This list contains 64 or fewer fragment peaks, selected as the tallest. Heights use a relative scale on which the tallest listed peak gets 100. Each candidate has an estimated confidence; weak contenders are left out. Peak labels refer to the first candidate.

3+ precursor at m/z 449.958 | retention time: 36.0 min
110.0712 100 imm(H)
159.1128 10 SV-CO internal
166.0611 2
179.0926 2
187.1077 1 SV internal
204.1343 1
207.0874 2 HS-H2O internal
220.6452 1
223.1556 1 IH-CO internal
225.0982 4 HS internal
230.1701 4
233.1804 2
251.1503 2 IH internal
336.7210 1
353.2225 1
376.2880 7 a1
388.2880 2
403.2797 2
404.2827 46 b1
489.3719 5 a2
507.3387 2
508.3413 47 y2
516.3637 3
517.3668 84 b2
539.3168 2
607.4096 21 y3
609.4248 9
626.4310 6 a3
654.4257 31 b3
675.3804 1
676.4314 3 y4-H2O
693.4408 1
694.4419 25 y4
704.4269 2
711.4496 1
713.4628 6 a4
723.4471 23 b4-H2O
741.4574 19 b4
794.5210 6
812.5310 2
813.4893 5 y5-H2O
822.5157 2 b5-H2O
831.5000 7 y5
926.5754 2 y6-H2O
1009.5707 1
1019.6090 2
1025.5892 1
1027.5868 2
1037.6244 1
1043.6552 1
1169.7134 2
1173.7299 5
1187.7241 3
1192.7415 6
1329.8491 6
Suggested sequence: (tmtpro)-VIHSVGK(tmtpro), probability 99%
Modified residues: a TMTpro tag on the N-terminus and a TMTpro tag on K7; Matched intensity: 85%; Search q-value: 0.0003; From protein: Ataxin-10 (Atxn10, Q9ER24); Protein positions: 339-345; Taxon: Rattus norvegicus

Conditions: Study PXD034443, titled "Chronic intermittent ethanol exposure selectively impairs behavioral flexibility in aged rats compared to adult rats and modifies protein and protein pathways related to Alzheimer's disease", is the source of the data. The analysed material came from Rattus norvegicus. Conditions of this sample: material: hippocampus; time: young adult (8 weeks old at start); tmt mix: ethanol gavage and water gavage rats; fraction: 15. Digestion: trypsin. For these measurements the instrument was Q Exactive HF.